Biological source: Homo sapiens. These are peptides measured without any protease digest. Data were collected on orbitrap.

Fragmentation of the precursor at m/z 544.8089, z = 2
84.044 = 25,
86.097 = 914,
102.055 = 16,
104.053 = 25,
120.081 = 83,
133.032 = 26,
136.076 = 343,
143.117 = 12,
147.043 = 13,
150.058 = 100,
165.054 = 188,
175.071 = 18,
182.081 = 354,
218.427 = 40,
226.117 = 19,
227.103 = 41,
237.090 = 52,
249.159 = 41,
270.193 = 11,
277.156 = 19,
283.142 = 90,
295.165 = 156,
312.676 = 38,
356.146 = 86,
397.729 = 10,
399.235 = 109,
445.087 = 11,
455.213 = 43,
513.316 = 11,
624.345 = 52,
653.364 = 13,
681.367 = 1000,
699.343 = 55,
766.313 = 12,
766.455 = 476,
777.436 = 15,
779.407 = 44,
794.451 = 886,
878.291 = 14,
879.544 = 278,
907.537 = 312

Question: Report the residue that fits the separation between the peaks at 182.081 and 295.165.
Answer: Taking the difference yields 113.084, in agreement with leucine or isoleucine (L/I), residue mass 113.084.

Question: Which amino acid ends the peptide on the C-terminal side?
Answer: Tyrosine, symbol Y.

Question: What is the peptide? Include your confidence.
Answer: RLEPQGLLY
Probability correct: 0.99
Other contenders: none

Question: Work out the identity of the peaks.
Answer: [(84.044, "Imm-E-H2O"), (86.097, "Imm-L/I"), (102.055, "Imm-E"), (136.076, "Imm-Y"), (182.081, "y1"), (226.117, "internal PQ"), (227.103, "internal EP"), (270.193, "b2"), (277.156, "y2-H2O"), (283.142, "internal PQG"), (295.165, "y2"), (312.676, "b5^2"), (397.729, "b7^2"), (399.235, "b3"), (624.345, "b5"), (681.367, "b6"), (766.455, "a7"), (794.451, "b7"), (879.544, "a8"), (907.537, "b8")]

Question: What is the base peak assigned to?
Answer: You are looking at b6 at m/z 681.367, which corresponds to the first 6 residues (RLEPQG), charge 1+.

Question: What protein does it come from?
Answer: Rho GTPase-activating protein SYDE1 (SYDE1, Q6ZW31), residues 368 to 376.